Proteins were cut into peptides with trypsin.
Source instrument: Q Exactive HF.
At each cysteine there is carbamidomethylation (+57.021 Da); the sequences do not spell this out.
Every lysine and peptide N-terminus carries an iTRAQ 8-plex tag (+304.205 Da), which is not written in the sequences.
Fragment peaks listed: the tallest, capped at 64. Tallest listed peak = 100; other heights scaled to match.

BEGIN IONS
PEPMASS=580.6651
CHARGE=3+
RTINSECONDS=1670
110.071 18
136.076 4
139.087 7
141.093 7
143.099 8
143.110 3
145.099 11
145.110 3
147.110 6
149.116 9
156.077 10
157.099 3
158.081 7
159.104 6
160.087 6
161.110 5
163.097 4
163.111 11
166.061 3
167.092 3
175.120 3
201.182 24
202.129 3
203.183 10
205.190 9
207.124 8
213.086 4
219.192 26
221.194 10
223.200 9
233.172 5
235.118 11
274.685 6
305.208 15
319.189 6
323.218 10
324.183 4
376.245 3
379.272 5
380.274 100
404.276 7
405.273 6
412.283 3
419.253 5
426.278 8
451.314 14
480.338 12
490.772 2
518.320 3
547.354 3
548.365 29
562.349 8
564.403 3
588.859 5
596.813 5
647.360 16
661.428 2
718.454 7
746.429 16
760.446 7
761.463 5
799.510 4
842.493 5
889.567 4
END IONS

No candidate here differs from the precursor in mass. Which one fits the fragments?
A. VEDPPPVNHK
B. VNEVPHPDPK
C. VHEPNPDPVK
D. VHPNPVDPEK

B, sequence VNEVPHPDPK. Match counts for b and y ions: 2 for A, 10 for B, 2 for C and 2 for D.

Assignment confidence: 99%
Peak identities:
110.071  imm. H
274.685  y2++
305.208  cleaved tag
404.276  b1
451.314  y1
490.772  b6++
518.320  b2
548.365  y2
596.813  b8++
647.360  b3
746.429  b4
760.446  y4